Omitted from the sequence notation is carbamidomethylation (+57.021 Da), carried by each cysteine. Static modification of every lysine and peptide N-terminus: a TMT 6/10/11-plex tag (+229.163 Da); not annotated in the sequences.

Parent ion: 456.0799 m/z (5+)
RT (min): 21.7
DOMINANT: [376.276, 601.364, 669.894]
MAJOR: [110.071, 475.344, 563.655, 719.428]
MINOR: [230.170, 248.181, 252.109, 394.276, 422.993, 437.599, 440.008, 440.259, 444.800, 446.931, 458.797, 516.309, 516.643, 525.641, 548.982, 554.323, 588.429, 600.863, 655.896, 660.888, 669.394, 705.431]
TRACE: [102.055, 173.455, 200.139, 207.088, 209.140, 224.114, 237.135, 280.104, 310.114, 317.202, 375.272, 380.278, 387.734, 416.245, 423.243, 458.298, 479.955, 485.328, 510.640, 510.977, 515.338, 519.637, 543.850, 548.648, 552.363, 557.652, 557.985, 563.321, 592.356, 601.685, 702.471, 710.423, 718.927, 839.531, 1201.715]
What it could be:
* SIKELGDHVHNLVK (confidence 99%)
Mods: only the fixed ones | Calculated monoisotopic mass: 2275.3621 Da | Precursor mass error: +0.5 ppm | Explained intensity: 75% | Bond coverage: 12 of 13 | Protein's organism: Homo sapiens | Neutral mass: 2275.363 Da
Peak annotations: 376.276 y1; 601.364 b7++; 669.894 b8++; 475.344 y2; 110.071 immonium H; 719.428 b9++; 563.655 b11+++; 458.797 b4++; 230.170 tag ion; 394.276 b3++; 525.641 b10+++; 252.109 internal-HN; 446.931 b8+++; 588.429 y3; 660.888 b8-H2O++; 543.850 b6++; 702.471 y4; 237.135 internal-HV; 839.531 y5; 209.140 internal-HV-CO; 710.423 b9-H2O++; 310.114 internal-GDH; 479.955 b9+++; 515.338 b5++; 224.114 internal-HN-CO; 317.202 b1; 592.356 b7-H2O++; 102.055 immonium E; 1201.715 b7

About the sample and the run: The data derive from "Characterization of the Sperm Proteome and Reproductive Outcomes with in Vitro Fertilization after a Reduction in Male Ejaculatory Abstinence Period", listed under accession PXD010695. The sample is from Homo sapiens. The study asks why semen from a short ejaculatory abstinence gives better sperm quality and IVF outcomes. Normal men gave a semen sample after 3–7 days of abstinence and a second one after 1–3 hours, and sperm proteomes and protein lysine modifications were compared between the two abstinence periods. Recorded for this sample: material: sperm from semen; clinical group: normal. The peptides result from digestion with trypsin. Spectra were recorded on Orbitrap Fusion using HCD fragmentation.